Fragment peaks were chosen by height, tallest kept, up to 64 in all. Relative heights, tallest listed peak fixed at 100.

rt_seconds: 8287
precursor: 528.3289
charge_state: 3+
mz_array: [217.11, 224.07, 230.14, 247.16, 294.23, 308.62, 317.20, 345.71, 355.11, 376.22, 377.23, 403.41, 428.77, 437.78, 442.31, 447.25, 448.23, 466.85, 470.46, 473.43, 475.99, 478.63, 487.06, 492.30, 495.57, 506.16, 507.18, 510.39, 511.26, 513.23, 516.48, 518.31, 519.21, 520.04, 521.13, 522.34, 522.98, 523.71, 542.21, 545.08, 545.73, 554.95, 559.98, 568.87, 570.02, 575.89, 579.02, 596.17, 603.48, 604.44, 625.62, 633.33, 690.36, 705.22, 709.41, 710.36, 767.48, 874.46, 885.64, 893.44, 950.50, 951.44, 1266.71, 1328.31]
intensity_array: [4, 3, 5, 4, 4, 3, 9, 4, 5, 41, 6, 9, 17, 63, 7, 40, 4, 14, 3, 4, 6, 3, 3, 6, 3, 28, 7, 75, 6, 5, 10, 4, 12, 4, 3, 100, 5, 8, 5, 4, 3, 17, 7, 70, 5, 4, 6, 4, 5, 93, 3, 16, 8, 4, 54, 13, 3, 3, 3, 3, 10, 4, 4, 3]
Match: [TMT6plex]-IVPGLPSGWAK[TMT6plex] - 99%
Mods: a TMT 6/10/11-plex tag on the N-terminus and a TMT 6/10/11-plex tag on K11; Calculated monoisotopic mass: 1581.9648 Da; Bond coverage: 6 of 10; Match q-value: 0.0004; Protein match: Ubiquitin carboxyl-terminal hydrolase 8 (USP8, P40818); Residues: 647-657; Taxon: Homo sapiens; Precursor neutral mass: 1581.965 Da
Identified fragments:
ion	m/z
y(1)	376.22
y(2)	447.25
y(2)²⁺	224.07
y(3)	633.33
y(3)²⁺	317.20
y(4)	690.36
y(6)	874.46
y(6)²⁺	437.78
b(2)	442.31
b(5)	709.41
b(7)	893.44
b(8)	950.50
b(9)²⁺	568.87
b(10)²⁺	604.44
y(6)-H2O²⁺	428.77
b(8)-H2O²⁺	466.85
precursor-H2O³⁺	522.34
y(1) M+1	377.23
y(2) M+1	448.23
b(5) M+1	710.36
b(8) M+1	951.44

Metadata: Source organism: Homo sapiens. Proteins were cut into peptides with trypsin. Acquisition: CID on Orbitrap Fusion. Fragments were measured at unit resolution, so match them within 0.5 m/z.